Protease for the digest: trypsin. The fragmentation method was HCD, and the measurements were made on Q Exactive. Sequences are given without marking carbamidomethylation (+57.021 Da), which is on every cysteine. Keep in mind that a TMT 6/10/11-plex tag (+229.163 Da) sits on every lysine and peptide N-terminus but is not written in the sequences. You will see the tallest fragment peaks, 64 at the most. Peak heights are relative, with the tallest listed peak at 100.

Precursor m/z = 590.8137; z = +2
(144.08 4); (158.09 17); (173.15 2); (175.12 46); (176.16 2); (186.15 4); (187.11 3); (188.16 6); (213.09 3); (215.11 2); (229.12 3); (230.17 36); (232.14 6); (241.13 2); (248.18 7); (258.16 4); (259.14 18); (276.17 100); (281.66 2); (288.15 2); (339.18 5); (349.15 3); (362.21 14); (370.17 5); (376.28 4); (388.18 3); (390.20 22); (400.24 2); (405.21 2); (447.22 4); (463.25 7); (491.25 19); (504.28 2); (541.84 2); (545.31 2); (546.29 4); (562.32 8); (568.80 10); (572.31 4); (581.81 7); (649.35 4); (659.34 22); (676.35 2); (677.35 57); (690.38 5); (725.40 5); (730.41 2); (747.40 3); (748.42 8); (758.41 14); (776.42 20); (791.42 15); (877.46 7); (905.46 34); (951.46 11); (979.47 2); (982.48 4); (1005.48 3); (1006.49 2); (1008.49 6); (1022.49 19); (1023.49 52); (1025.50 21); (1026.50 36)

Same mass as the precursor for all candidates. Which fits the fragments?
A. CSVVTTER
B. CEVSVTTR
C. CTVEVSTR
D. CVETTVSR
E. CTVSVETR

Option: E; peptide: CTVSVETR.

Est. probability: 0.99
Annotated peaks:
158.09 y1-NH3+
175.12 y1+
187.11 int(VS)
229.12 int(VE)
230.17 tag ion
258.16 y2-H2O+
259.14 y2-NH3+
276.17 y2+
288.15 int(TVS)
362.21 a1+
388.18 y3-NH3+
390.20 b1+
405.21 y3+
463.25 a2+
491.25 b2+
504.28 y4+
562.32 a3+
572.31 b3-H2O+
581.81 precursor-H2O++
649.35 a4+
659.34 b4-H2O+
677.35 b4+
690.38 y6+
748.42 a5+
758.41 b5-H2O+
776.42 b5+
791.42 y7+
877.46 a6+
905.46 b6+